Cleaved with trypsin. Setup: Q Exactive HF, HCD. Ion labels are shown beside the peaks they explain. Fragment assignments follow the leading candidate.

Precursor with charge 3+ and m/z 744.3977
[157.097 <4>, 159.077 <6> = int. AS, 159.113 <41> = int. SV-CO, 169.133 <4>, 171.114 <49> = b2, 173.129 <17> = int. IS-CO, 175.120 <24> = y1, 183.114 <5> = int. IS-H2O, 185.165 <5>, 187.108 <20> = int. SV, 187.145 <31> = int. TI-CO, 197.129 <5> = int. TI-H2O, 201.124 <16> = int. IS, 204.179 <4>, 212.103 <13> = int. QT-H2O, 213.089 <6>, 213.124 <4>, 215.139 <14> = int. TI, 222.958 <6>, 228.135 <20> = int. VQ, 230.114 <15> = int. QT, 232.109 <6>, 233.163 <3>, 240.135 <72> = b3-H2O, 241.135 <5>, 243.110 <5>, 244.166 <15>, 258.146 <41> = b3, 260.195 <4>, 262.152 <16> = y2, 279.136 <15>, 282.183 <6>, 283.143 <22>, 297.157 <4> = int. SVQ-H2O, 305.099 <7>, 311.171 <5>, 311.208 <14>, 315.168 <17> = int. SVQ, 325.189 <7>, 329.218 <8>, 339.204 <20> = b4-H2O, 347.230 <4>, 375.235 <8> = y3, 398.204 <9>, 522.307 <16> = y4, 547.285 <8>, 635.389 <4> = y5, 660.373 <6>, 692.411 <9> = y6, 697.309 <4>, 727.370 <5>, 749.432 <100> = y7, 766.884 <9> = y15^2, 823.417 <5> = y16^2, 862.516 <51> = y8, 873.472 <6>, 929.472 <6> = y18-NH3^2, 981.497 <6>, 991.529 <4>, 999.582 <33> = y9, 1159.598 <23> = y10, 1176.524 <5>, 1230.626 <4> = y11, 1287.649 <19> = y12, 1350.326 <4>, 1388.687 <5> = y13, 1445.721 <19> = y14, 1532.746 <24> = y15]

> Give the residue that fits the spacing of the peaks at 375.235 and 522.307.
With a residue mass of 147.068, phenylalanine (F) matches the gap of 147.072.

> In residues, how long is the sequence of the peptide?
A total of 22 residues.

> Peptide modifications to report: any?
Yes, this peptide carries carbamidomethylation on C13.

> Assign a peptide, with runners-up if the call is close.
1. VASVQTISGTGAC(cam)HLGGLFLSR: 0.99

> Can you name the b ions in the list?
b2 and b3.